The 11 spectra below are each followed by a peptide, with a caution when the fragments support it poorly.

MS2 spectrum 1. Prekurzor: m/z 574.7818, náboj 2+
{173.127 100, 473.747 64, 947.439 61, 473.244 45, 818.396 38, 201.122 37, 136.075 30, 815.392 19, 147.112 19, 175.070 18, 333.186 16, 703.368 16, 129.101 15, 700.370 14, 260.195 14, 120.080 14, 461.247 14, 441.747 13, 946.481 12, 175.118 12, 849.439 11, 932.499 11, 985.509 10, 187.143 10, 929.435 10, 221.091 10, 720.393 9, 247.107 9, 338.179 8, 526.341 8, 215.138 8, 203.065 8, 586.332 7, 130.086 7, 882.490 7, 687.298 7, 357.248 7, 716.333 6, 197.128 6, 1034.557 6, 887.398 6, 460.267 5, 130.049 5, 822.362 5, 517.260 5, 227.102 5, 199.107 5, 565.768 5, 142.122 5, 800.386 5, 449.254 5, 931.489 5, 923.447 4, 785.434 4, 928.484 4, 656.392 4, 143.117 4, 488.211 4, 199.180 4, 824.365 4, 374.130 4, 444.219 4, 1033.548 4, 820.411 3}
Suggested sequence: SLEDELQSAR picked at isotope +1
Estimated confidence: 90%
Alternatives: -
Chemical formula: C46H78N14O20
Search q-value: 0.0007
Order not fixed by the main ion series: S1-L2, E5-L6, S8-A9
Annotated peaks: 173.127: a(2) | 947.439: y(8) | 818.396: y(7) | 201.122: b(2) | 333.186: y(3) | 703.368: y(6) | 461.247: y(4) | 175.118: y(1) | 929.435: y(8)-H2O | 565.768: p-NH3++ | 800.386: y(7)-H2O | 444.219: y(4)-NH3

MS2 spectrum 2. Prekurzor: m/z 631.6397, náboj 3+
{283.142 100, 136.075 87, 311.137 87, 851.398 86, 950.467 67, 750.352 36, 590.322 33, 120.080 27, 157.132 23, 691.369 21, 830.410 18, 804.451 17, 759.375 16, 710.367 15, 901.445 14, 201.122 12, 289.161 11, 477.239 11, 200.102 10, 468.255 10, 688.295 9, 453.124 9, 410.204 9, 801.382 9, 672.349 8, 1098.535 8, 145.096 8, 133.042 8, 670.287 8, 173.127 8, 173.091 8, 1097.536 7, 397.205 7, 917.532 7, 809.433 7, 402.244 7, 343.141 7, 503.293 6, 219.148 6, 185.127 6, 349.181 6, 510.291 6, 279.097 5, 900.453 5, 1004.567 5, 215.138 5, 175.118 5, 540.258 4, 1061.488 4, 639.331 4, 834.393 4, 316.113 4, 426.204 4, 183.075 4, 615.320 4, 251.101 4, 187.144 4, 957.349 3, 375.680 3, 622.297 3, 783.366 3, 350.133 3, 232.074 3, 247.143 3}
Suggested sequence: AQEDDNNTSILTIQSSR picked at isotope +1
Estimated confidence: 99%
Alternatives: -
Chemical formula: C75H126N24O33
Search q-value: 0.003
Order not fixed by the main ion series: A1-Q2, E3-T8
Annotated peaks: 311.137: b(3)-H2O | 590.322: y(5) | 691.369: y(6) | 804.451: y(7) | 477.239: y(4) | 200.102: b(2) | 917.532: y(8) | 349.181: y(3) | 1004.567: y(9) | 175.118: y(1) | 183.075: b(2)-NH3 | 957.349: b(9)-H2O

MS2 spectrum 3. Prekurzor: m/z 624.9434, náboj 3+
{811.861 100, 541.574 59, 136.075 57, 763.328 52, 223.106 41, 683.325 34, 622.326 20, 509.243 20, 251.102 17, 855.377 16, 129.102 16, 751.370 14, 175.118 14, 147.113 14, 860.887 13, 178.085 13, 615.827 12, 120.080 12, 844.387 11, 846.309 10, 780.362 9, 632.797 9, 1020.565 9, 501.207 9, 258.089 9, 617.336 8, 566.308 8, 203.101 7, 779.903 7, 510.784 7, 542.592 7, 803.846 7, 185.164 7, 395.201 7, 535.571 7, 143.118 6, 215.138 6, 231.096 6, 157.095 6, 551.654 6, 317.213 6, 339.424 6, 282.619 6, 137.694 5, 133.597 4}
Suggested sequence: none found

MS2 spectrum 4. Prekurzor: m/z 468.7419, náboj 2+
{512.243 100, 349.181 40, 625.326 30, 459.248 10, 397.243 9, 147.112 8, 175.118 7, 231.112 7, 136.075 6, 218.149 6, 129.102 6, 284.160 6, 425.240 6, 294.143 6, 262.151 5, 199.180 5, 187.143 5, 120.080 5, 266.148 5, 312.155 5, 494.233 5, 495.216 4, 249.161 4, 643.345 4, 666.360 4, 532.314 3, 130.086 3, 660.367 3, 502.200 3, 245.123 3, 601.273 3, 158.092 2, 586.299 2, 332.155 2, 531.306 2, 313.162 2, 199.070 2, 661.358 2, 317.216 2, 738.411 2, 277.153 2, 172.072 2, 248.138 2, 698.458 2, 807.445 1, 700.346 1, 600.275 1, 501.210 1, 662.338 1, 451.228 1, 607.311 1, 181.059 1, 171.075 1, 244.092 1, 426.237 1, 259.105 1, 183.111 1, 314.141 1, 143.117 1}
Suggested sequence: ES(-h2o)IIYSSR
Estimated confidence: 65%
Alternatives: E(-h2o)SIIYSSR, 25%
Annotated peaks (first sequence): 512.243: y(4) | 349.181: y(3) | 625.326: y(5) | 397.243: a(4) | 175.118: y(1) | 136.075: immonium Y | 284.160: a(3) | 425.240: b(4) | 294.143: b(3)-H2O | 262.151: y(2) | 312.155: b(3) | 494.233: y(4)-H2O | 495.216: y(4)-NH3 | 249.161: internal-IY-CO | 245.123: y(2)-NH3 | 158.092: y(1)-NH3 | 332.155: y(3)-NH3 | 199.070: b(2) | 738.411: y(6) | 277.153: internal-IY | 607.311: y(5)-H2O | 181.059: b(2)-H2O | 171.075: a(2) | 183.111: internal-S(-h2o)I

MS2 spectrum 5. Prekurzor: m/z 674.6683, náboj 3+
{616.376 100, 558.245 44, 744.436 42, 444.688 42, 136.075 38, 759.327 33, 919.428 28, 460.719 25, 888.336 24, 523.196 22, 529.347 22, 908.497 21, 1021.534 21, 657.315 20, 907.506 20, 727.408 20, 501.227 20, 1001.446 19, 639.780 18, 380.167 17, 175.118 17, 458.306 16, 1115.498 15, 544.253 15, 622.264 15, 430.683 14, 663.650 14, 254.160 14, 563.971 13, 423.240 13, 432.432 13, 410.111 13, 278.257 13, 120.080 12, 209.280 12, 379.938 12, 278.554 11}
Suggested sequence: C(pyrocam)EHLVHEINYQSALVAR
Estimated confidence: 70%
Alternatives: something else, 30%
Annotated peaks: 616.376: y(6) | 558.245: b(9)++ | 744.436: y(7) | 444.688: b(7)++ | 136.075: immonium Y | 759.327: b(6) | 523.196: b(4) | 529.347: y(5) | 1021.534: y(9) | 907.506: y(8) | 727.408: y(7)-NH3 | 501.227: b(8)++ | 1001.446: b(8) | 639.780: b(10)++ | 380.167: b(6)++ | 175.118: y(1) | 458.306: y(4) | 1115.498: b(9) | 622.264: b(5) | 410.111: b(3)

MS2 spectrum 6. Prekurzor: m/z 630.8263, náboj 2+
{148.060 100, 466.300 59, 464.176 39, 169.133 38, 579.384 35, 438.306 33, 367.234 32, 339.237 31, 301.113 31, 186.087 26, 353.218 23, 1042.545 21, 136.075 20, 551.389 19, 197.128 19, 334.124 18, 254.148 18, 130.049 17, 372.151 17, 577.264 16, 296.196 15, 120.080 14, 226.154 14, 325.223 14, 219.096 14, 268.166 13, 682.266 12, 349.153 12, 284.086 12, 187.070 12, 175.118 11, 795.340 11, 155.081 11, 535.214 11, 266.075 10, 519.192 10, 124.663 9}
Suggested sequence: LGPVVIYGQDAE
Estimated confidence: 99%
Alternatives: -
Chemical formula: C57H89N13O19
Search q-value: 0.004
Order not fixed by the main ion series: L1-P3, Y7-Q9
Annotated peaks: 148.060: y(1) | 466.300: b(5) | 464.176: internal-YGQD | 169.133: internal-PV-CO | 579.384: b(6) | 438.306: a(5) | 367.234: b(4) | 339.237: a(4) | 301.113: internal-GQD | 186.087: internal-GQ | 353.218: internal-GPVV | 1042.545: b(10) | 136.075: immonium Y | 551.389: a(6) | 197.128: internal-PV | 334.124: y(3) | 254.148: internal-GPV | 130.049: y(1)-H2O | 372.151: internal-GQDA | 296.196: internal-PVV | 219.096: y(2) | 268.166: b(3) | 682.266: y(6) | 187.070: internal-DA | 795.340: y(7) | 155.081: internal-GP

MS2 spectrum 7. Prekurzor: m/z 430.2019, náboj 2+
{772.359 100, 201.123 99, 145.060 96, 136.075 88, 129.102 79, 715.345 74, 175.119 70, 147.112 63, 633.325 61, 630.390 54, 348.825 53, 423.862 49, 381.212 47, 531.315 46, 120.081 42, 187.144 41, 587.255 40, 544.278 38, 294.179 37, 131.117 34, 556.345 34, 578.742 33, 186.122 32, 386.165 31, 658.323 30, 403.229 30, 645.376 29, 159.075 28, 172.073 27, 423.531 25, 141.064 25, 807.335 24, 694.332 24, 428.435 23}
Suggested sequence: SGGNYSFK
Estimated confidence: 99%
Alternatives: -
Chemical formula: C38H54N10O13
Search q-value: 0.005
Order not fixed by the main ion series: none
Annotated peaks: 772.359: y(7) | 145.060: b(2) | 136.075: immonium Y | 129.102: y(1)-H2O | 715.345: y(6) | 147.112: y(1) | 381.212: y(3) | 120.081: immonium F | 544.278: y(4) | 294.179: y(2) | 658.323: y(5)

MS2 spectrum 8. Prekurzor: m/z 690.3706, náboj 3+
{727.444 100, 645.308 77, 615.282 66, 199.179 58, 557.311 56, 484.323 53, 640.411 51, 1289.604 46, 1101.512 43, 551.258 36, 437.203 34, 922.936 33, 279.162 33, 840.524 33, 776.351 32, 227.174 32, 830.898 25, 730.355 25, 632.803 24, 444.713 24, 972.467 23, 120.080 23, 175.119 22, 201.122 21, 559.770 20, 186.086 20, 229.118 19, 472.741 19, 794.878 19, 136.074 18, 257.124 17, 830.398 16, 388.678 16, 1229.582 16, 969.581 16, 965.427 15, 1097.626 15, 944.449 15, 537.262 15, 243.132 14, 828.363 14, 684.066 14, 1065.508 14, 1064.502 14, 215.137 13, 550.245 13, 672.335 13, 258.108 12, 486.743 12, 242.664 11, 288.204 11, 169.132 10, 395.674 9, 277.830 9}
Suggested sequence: C(pyrocam)IHRPEPVEQLSGVPIVR
Estimated confidence: 70%
Alternatives: something else, 30%
Annotated peaks: 727.444: y(7) | 615.282: b(10)++ | 484.323: y(4) | 640.411: y(6) | 1101.512: b(9) | 551.258: b(9)++ | 437.203: b(7)++ | 840.524: y(8) | 776.351: b(6) | 972.467: b(8) | 175.119: y(1) | 201.122: internal-LS | 229.118: internal-VE | 388.678: b(6)++ | 1229.582: b(10) | 1097.626: y(10) | 550.245: b(4) | 258.108: internal-EQ | 486.743: b(8)++ | 242.664: y(4)++

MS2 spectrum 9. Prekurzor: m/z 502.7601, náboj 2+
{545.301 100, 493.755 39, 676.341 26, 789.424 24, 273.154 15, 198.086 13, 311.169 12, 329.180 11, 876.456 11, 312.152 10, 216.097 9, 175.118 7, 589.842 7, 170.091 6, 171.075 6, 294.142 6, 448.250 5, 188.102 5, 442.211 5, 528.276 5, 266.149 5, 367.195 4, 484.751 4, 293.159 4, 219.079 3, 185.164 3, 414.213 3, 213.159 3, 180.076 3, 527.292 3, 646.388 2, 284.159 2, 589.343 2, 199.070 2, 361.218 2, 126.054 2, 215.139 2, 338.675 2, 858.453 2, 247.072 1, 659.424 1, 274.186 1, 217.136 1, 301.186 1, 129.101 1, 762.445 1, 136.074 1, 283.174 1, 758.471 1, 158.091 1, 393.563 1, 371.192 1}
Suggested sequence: QSLMPSSVR
Estimated confidence: 90%
Alternatives: -
Chemical formula: C41H73N13O14S
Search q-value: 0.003
Order not fixed by the main ion series: none
Annotated peaks: 545.301: y(5) | 493.755: p-H2O++ | 676.341: y(6) | 789.424: y(7) | 273.154: y(5)++ | 198.086: b(2)-H2O | 311.169: b(3)-H2O | 329.180: b(3) | 876.456: y(8) | 312.152: b(3)-NH3 | 216.097: b(2) | 175.118: y(1) | 448.250: y(4) | 188.102: a(2) | 442.211: b(4)-H2O | 528.276: y(5)-NH3 | 527.292: y(5)-H2O | 199.070: b(2)-NH3 | 361.218: y(3) | 338.675: y(6)++ | 858.453: y(8)-H2O | 274.186: y(2) | 301.186: a(3) | 158.091: y(1)-NH3 | 371.192: internal-PSSV

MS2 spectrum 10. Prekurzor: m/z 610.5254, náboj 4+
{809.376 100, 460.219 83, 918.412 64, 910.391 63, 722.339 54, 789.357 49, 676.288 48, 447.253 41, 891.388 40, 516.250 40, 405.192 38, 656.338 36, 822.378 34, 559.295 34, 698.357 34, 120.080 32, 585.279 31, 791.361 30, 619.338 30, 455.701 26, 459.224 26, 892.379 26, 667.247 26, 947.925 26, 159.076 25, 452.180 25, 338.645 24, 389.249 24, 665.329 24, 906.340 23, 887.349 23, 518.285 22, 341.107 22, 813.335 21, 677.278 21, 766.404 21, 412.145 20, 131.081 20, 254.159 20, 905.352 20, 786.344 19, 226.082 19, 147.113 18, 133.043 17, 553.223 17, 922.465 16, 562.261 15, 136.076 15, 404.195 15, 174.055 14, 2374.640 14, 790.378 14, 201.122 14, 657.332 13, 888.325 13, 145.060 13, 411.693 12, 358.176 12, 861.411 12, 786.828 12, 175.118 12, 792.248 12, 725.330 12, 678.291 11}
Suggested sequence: ENDAILC(cam)DDKHNDMFTELTR picked at isotope +2
Estimated confidence: 90%
Alternatives: -
Chemical formula: C100H157N29O38S2
Order not fixed by the main ion series: E1-I5, C7-M14, L18-T19
Annotated peaks: 891.388: y(14)++ | 656.338: b(6) | 120.080: immonium F | 619.338: y(5) | 947.925: y(15)++ | 389.249: y(3) | 518.285: y(4) | 341.107: b(3)-H2O | 766.404: y(6) | 412.145: b(4)-H2O | 226.082: b(2)-H2O | 133.043: immonium C(cam) | 175.118: y(1)

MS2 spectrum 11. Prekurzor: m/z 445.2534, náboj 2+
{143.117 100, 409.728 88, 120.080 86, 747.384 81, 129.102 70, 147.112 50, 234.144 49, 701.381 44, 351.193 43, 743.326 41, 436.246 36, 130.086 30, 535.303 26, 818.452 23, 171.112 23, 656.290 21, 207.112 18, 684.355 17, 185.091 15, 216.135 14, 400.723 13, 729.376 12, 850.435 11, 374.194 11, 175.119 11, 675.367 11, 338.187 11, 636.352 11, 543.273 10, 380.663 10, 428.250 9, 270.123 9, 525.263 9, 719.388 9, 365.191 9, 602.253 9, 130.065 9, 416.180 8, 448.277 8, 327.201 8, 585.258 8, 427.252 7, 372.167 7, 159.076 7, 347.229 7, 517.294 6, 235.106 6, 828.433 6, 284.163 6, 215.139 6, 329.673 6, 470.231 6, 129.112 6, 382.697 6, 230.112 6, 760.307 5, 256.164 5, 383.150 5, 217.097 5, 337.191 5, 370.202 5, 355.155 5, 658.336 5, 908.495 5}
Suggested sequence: AVT(-h2o)TSTLSK
Estimated confidence: 85%
Alternatives: something else, 15%
Chemical formula: C38H68N10O14
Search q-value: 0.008
Order not fixed by the main ion series: none
Annotated peaks: 143.117: a(2) | 409.728: y(8)++ | 129.102: y(1)-H2O | 147.112: y(1) | 234.144: y(2) | 701.381: y(7)-H2O | 351.193: y(7)-H2O++ | 436.246: p-H2O++ | 130.086: y(1)-NH3 | 535.303: y(5) | 818.452: y(8) | 171.112: b(2) | 185.091: internal-T(-h2o)T | 216.135: y(2)-H2O | 400.723: y(8)-H2O++ | 636.352: y(6) | 543.273: b(6) | 525.263: b(6)-H2O | 719.388: y(7) | 448.277: y(4) | 347.229: y(3) | 517.294: y(5)-H2O | 215.139: internal-TL | 337.191: b(4)-H2O

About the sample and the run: Material from Caenorhabditis elegans was analysed. The sample: material: embryos; treatment: heat stress (26 °C); extract: GFP-Trap immunoprecipitation. Proteins were subjected to digestion with trypsin. Mass spectrometer Orbitrap Exploris 480, fragmentation HCD.